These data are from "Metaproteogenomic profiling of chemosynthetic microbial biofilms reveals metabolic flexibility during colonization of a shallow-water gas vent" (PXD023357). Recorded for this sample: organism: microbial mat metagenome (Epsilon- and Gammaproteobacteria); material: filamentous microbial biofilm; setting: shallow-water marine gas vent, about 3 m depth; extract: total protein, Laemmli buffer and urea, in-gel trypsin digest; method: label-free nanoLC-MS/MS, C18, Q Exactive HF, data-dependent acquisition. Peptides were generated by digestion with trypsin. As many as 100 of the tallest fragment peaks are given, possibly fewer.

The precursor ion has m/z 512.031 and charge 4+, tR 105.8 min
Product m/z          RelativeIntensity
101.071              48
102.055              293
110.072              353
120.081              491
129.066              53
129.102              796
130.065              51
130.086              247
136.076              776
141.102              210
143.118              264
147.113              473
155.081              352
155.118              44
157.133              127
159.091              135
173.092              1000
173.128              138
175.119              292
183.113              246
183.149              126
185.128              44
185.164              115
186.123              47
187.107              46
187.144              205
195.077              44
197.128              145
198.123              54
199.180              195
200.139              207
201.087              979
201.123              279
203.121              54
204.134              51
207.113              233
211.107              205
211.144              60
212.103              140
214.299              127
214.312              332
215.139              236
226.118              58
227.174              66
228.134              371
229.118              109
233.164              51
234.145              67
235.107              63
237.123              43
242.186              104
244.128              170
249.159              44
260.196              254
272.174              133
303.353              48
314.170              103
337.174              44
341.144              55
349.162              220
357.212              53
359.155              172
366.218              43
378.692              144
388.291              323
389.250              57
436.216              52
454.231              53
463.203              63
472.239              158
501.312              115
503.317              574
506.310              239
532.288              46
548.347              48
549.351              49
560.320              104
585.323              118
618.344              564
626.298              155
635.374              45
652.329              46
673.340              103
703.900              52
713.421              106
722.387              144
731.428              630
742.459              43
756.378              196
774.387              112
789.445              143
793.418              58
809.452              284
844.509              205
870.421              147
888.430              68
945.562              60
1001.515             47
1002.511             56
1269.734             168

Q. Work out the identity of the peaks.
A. 102.06 = E immonium | 110.07 = H immonium | 129.10 = y1-H2O | 130.09 = y1-NH3 | 147.11 = y1 | 173.09 = a2 | 201.09 = b2 | 242.19 = y2-H2O | 260.20 = y2 | 314.17 = b3 | 349.16 = int. PNH | 357.21 = y6-H2O++ | 359.16 = int. DN[+0.9840]K | 366.22 = y6++ | 388.29 = y3 | 454.23 = int. EINP | 463.20 = int. NPNH | 472.24 = int. LDN[+0.9840]K | 503.32 = y4 | 618.34 = y5 | 635.37 = y11++ | 673.34 = int. PNHPNL | 703.90 = y12++ | 713.42 = y6-H2O | 731.43 = y6 | 809.45 = y14++ | 844.51 = y7 | 945.56 = y8 | 1269.73 = y11

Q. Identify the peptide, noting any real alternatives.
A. AEINPNHPNLTILDN[+0.9840]KIK - high, 99%

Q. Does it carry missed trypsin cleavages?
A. Count: 1. Location: after K16.